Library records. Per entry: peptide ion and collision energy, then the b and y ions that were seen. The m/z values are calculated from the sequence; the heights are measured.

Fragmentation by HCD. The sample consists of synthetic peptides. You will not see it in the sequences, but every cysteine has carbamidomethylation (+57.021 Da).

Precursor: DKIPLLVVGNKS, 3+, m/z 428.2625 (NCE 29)
504.278 | 100 = y5
106.050 | 96 = y1
405.209 | 94 = y4
567.350 | 94 = b5
680.434 | 81 = b6
603.346 | 37 = y6
454.266 | 26 = b4
779.503 | 23 = b7
244.129 | 22 = b2
357.213 | 21 = b3
234.145 | 20 = y2
252.642 | 14 = y5(2+)
302.177 | 8 = y6(2+)
348.188 | 7 = y3
340.721 | 4 = b6(2+)

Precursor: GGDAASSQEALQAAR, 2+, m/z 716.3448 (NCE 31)
1060.538 | 100 = y10
973.506 | 54 = y9
230.077 | 39 = b3
758.416 | 38 = y7
1131.575 | 34 = y11
301.114 | 31 = b4
886.474 | 30 = y8
629.373 | 28 = y6
445.252 | 23 = y4
372.151 | 21 = b5
558.336 | 21 = y5
317.193 | 19 = y3
175.119 | 16 = y1
246.156 | 10 = y2
459.183 | 8 = b6
115.050 | 4 = b2
546.215 | 3 = b7
674.274 | 2 = b8
987.438 | 2 = b11
874.354 | 2 = b10
566.291 | 2 = y11(2+)

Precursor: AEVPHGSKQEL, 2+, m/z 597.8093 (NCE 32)
201.087 | 100 = b2
448.235 | 97 = y8(2+)
895.463 | 90 = y8
399.709 | 41 = y7(2+)
661.352 | 31 = y6
798.410 | 25 = y7
497.769 | 21 = y9(2+)
300.155 | 15 = b3
532.262 | 12 = b10(2+)
806.416 | 7 = b8
132.102 | 6 = y1
994.532 | 6 = y9
517.298 | 5 = y4
934.474 | 5 = b9
534.267 | 5 = b5
389.203 | 4 = y3
604.330 | 3 = y5
467.741 | 3 = b9(2+)
591.289 | 3 = b6
678.321 | 3 = b7
1063.517 | 3 = b10
261.145 | 2 = y2

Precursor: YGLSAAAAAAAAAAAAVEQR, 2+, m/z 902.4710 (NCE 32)
1099.585 | 100 = y12
1028.548 | 96 = y11
1170.623 | 95 = y13
957.511 | 91 = y10
886.474 | 71 = y9
1241.660 | 59 = y14
815.437 | 57 = y8
1312.697 | 47 = y15
744.400 | 34 = y7
673.363 | 25 = y6
1383.734 | 22 = y16
776.394 | 21 = b9
634.320 | 20 = b7
303.178 | 20 = y2
602.326 | 19 = y5
705.357 | 17 = b8
175.119 | 14 = y1
847.431 | 14 = b10
563.282 | 13 = b6
1470.766 | 12 = y17
531.289 | 12 = y4
432.220 | 11 = y3
492.245 | 10 = b5
221.092 | 9 = b2
918.468 | 8 = b11
421.208 | 8 = b4
334.176 | 5 = b3
1060.542 | 5 = b13

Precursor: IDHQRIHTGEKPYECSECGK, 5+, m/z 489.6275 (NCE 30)
364.165 | 100 = y3
580.240 | 40 = y5
204.134 | 31 = y2
147.113 | 30 = y1
493.208 | 29 = y4
568.953 | 28 = b14(3+)
594.299 | 26 = b10(2+)
450.744 | 23 = b7(2+)
740.270 | 21 = y6
622.297 | 18 = b15(3+)
651.307 | 12 = b16(3+)
658.347 | 10 = b11(2+)
501.267 | 10 = b8(2+)
229.118 | 8 = b2
370.639 | 8 = y6(2+)
763.421 | 8 = b6
494.236 | 7 = b4
471.585 | 6 = b12(3+)

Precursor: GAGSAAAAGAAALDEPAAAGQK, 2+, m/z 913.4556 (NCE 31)
642.357 | 100 = y7
1269.643 | 72 = y14
1141.585 | 51 = y12
1070.548 | 49 = y11
1340.680 | 47 = y15
886.427 | 38 = y9
771.400 | 37 = y8
999.511 | 34 = y10
403.230 | 27 = y4
1411.718 | 27 = y16
1212.622 | 22 = y13
474.267 | 22 = y5
486.231 | 21 = b7
332.193 | 20 = y3
415.194 | 16 = b6
557.268 | 14 = b8
1482.755 | 11 = y17
685.326 | 10 = b10
344.156 | 9 = b5
614.289 | 8 = b9
756.363 | 8 = b11
827.401 | 5 = b12
273.119 | 4 = b4
545.304 | 4 = y6
186.087 | 4 = b3
147.113 | 4 = y1
275.171 | 3 = y2
940.485 | 3 = b13
1553.792 | 2 = y18
129.066 | 2 = b2
849.426 | 2 = y20(2+)
571.296 | 2 = y12(2+)
1184.554 | 1 = b15

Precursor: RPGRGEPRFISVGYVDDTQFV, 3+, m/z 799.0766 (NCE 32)
1066.038 | 100 = b19(2+)
265.155 | 96 = y2
893.971 | 92 = b16(2+)
327.178 | 61 = b6(2+)
951.484 | 59 = b17(2+)
786.923 | 36 = b14(2+)
836.458 | 23 = b15(2+)
1120.061 | 19 = y20(2+)
118.086 | 17 = y1
254.161 | 17 = b2
1002.008 | 15 = b18(2+)

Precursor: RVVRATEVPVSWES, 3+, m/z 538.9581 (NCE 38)
597.851 | 100 = b11(2+)
456.275 | 63 = b8(2+)
554.335 | 62 = b10(2+)
406.741 | 49 = b7(2+)
504.801 | 40 = b9(2+)
106.050 | 34 = y1
690.891 | 30 = b12(2+)
755.412 | 6 = b13(2+)
911.542 | 4 = b8
235.092 | 3 = y2

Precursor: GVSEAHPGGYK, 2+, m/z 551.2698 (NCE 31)
473.225 | 100 = y9(2+)
521.272 | 90 = y5
945.442 | 83 = y9
157.097 | 35 = b2
729.368 | 35 = y7
658.331 | 24 = y6
147.113 | 21 = y1
581.268 | 20 = b6
858.410 | 16 = y8
244.129 | 12 = b3
522.759 | 10 = y10(2+)
429.709 | 10 = y8(2+)
310.176 | 6 = y2

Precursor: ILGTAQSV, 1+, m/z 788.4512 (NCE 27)
584.340 | 100 = b6
333.177 | 83 = y3
456.282 | 63 = b5
562.283 | 57 = y6
671.372 | 45 = b7
385.245 | 40 = b4
404.214 | 35 = y4
227.175 | 35 = b2
675.367 | 29 = y7
505.262 | 17 = y5
284.197 | 15 = b3
118.086 | 9 = y1
205.118 | 8 = y2

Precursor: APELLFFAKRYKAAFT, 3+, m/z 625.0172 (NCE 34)
120.066 | 100 = y1
169.097 | 90 = b2
852.977 | 88 = y14(2+)
788.456 | 80 = y13(2+)
675.372 | 77 = y11(2+)
1055.600 | 56 = y9
731.914 | 56 = y12(2+)
298.140 | 47 = b3
1202.668 | 45 = y10
901.504 | 35 = y15(2+)
528.303 | 34 = y9(2+)
601.838 | 32 = y10(2+)
768.440 | 30 = b13(2+)
411.224 | 25 = b4

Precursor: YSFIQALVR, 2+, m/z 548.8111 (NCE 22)
586.367 | 100 = y5
846.520 | 61 = y7
251.103 | 52 = b2
699.451 | 50 = y6
423.763 | 49 = y7(2+)
458.309 | 39 = y4
398.171 | 29 = b3
933.552 | 23 = y8
511.255 | 17 = b4
274.187 | 15 = y2
175.119 | 14 = y1
387.271 | 14 = y3
639.314 | 7 = b5
467.279 | 7 = y8(2+)
710.351 | 4 = b6
350.229 | 4 = y6(2+)
823.435 | 3 = b7
922.503 | 3 = b8
293.687 | 2 = y5(2+)

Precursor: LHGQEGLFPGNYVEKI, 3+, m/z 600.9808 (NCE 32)
735.378 | 100 = b7
919.488 | 91 = y8
460.248 | 69 = y8(2+)
622.294 | 43 = b6
882.447 | 35 = b8
822.436 | 19 = y7
260.197 | 12 = y2
251.150 | 11 = b2
389.239 | 9 = y3
533.782 | 7 = y9(2+)
765.414 | 6 = y6
1066.557 | 6 = y9
488.308 | 5 = y4
651.371 | 5 = y5
132.102 | 5 = y1
436.230 | 5 = b4
565.273 | 4 = b5
368.193 | 4 = b7(2+)
311.651 | 2 = b6(2+)
308.172 | 2 = b3
657.317 | 1 = b12(2+)